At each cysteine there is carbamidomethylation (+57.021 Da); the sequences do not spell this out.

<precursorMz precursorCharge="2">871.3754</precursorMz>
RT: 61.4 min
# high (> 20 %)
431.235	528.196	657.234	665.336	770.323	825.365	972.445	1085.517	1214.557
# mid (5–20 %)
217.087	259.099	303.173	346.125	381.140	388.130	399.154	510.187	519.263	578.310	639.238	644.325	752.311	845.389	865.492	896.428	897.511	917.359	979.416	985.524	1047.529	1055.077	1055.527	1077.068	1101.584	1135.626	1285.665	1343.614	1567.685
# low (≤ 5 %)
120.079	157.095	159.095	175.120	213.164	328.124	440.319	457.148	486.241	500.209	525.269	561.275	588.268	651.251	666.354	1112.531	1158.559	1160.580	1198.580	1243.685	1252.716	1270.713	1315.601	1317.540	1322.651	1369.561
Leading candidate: [Gln->pyro-Glu]-QASEEELFCSFQQR
Conf.: near certain, 99%
Mods: cyclisation to pyroglutamate on the N-terminus
Molecular formula: C74H108N20O27S
Precursor error: -2.9 ppm
Matched intensity: 66%
Cleavages seen: 10 of 13
Observed mass: 1740.736 Da
Order not fixed by the main ion series: Q1-E4
Peaks accounted for:
- immonium F, 120.079
- y1, 175.120
- y2, 303.173
- internal-SEE, 346.125
- b4-H2O, 381.140
- b4, 399.154
- y3, 431.235
- b5-H2O, 510.187
- b5, 528.196
- y4-NH3, 561.275
- y4, 578.310
- b6-H2O, 639.238
- b6, 657.234
- y5, 665.336
- b7-H2O, 752.311
- b7, 770.323
- y6, 825.365
- y7, 972.445
- y8, 1085.517
- y9, 1214.557
- y10, 1343.614

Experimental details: Digestion of the proteins employed trypsin.